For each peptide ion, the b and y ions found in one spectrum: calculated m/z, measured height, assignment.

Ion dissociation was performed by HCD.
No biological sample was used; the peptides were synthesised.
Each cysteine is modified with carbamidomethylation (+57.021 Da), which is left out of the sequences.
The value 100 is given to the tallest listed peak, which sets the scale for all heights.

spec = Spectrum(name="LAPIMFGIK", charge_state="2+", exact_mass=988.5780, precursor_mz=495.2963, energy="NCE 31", peaks=[
    (147.113,19,"y1"),
    (185.128,21,"b2"),
    (260.197,3,"y2"),
    (282.181,3,"b3"),
    (317.218,9,"y3"),
    (354.709,1,"y6++"),
    (403.236,100,"y7++"),
    (438.754,3,"y8++"),
    (464.287,13,"y4"),
    (526.306,1,"b5"),
    (595.327,56,"y5"),
    (708.411,28,"y6"),
    (730.396,1,"b7"),
    (805.464,40,"y7"),
    (843.480,1,"b8"),
    (876.501,4,"y8")
])

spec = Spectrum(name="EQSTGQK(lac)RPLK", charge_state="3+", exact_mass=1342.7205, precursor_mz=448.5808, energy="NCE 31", peaks=[
    (147.113,20,"y1"),
    (257.179,3,"y4++"),
    (258.108,4,"b2"),
    (260.197,2,"y2"),
    (345.140,1,"b3"),
    (357.250,17,"y3"),
    (421.266,6,"y6++"),
    (449.777,73,"y7++"),
    (500.301,39,"y8++"),
    (513.351,7,"y4"),
    (543.817,100,"y9++"),
    (607.846,2,"y10++"),
    (713.467,8,"y5"),
    (841.525,2,"y6"),
    (898.547,11,"y7")
])

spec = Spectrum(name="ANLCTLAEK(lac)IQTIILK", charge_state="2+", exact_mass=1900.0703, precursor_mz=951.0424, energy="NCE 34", peaks=[
    (147.113,26,"y1"),
    (186.087,100,"b2"),
    (260.197,31,"y2"),
    (299.171,51,"b3"),
    (373.281,28,"y3"),
    (486.365,8,"y4"),
    (587.413,22,"y5"),
    (593.810,4,"b10++"),
    (715.471,31,"y6"),
    (828.555,33,"y7"),
    (1028.671,29,"y8"),
    (1157.714,49,"y9"),
    (1228.751,68,"y10"),
    (1341.835,29,"y11"),
    (1442.883,29,"y12")
])

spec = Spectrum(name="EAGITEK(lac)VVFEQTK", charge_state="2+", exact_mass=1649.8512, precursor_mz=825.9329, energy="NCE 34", peaks=[
    (147.113,14,"y1"),
    (201.087,21,"b2"),
    (248.160,29,"y2"),
    (258.108,83,"b3"),
    (371.193,8,"b4"),
    (376.219,32,"y3"),
    (401.203,5,"b7++"),
    (472.240,6,"b5"),
    (505.262,49,"y4"),
    (525.795,3,"y8++"),
    (652.330,96,"y5"),
    (751.398,100,"y6"),
    (801.399,4,"b7"),
    (850.467,70,"y7"),
    (1050.583,46,"y8"),
    (1179.626,40,"y9"),
    (1280.673,80,"y10"),
    (1393.757,3,"y11"),
    (1450.779,6,"y12")
])

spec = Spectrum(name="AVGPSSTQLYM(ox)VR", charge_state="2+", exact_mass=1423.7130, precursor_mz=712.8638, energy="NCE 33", peaks=[
    (171.113,38,"b2"),
    (175.119,36,"y1"),
    (228.134,19,"b3"),
    (274.187,21,"y2"),
    (412.219,5,"b5"),
    (421.223,37,"y3"),
    (499.251,3,"b6"),
    (584.286,95,"y4"),
    (599.300,68,"y10++"),
    (627.811,46,"y11++"),
    (677.345,3,"y12++"),
    (697.370,89,"y5"),
    (825.429,89,"y6"),
    (926.476,93,"y7"),
    (1013.508,91,"y8"),
    (1100.541,100,"y9"),
    (1197.593,25,"y10"),
    (1254.615,68,"y11")
])

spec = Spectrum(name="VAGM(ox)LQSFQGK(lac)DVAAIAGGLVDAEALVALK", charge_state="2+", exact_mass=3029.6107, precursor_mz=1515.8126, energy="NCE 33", peaks=[
    (147.113,44,"y1"),
    (171.113,17,"b2"),
    (228.134,44,"b3"),
    (260.197,39,"y2"),
    (331.234,55,"y3"),
    (375.170,62,"b4"),
    (430.302,49,"y4"),
    (488.254,29,"b5"),
    (543.386,29,"y5"),
    (614.424,50,"y6"),
    (616.312,36,"b6"),
    (743.466,15,"y7"),
    (814.503,64,"y8"),
    (850.413,20,"b8"),
    (929.530,50,"y9"),
    (1028.599,24,"y10"),
    (1198.704,24,"y12"),
    (1255.726,67,"y13"),
    (1326.763,100,"y14"),
    (1439.847,32,"y15"),
    (1510.884,33,"y16"),
    (1581.921,25,"y17")
])

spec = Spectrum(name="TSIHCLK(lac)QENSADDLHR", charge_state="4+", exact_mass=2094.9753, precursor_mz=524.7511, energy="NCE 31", peaks=[
    (175.119,100,"y1"),
    (189.087,28,"b2"),
    (220.119,7,"b4++"),
    (270.648,17,"y4++"),
    (312.178,65,"y2"),
    (363.680,6,"y6++"),
    (407.196,22,"y7++"),
    (439.230,38,"b4"),
    (456.734,20,"b7++"),
    (464.218,24,"y8++"),
    (520.763,22,"b8++"),
    (528.739,14,"y9++"),
    (540.289,44,"y4"),
    (553.258,10,"y13+++"),
    (655.316,79,"y5"),
    (712.345,79,"b6"),
    (726.353,25,"y6"),
    (813.385,20,"y7"),
    (927.428,16,"y8"),
    (1056.470,12,"y9")
])

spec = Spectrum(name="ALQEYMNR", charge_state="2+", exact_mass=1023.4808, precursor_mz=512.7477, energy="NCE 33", peaks=[
    (175.119,100,"y1"),
    (185.128,33,"b2"),
    (289.162,22,"y2"),
    (313.187,10,"b3"),
    (420.202,28,"y3"),
    (583.266,65,"y4"),
    (712.308,67,"y5"),
    (840.367,85,"y6")
])

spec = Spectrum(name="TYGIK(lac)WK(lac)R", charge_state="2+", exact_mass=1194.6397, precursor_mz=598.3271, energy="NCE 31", peaks=[
    (175.119,29,"y1"),
    (265.118,22,"b2"),
    (322.140,25,"b3"),
    (375.235,10,"y2"),
    (381.219,3,"y4++"),
    (435.224,5,"b4"),
    (437.761,3,"y5++"),
    (466.272,21,"y6++"),
    (547.803,5,"y7++"),
    (561.314,34,"y3"),
    (761.430,55,"y4"),
    (874.515,11,"y5"),
    (931.536,100,"y6"),
    (1094.599,1,"y7")
])

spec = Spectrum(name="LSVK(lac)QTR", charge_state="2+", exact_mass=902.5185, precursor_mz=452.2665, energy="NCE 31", peaks=[
    (175.119,29,"y1"),
    (201.123,40,"b2"),
    (276.167,14,"y2"),
    (300.192,6,"b3"),
    (302.674,13,"y4++"),
    (352.208,31,"y5++"),
    (395.725,12,"y6++"),
    (404.225,48,"y3"),
    (500.308,1,"b4"),
    (604.341,100,"y4"),
    (703.410,79,"y5"),
    (790.442,86,"y6")
])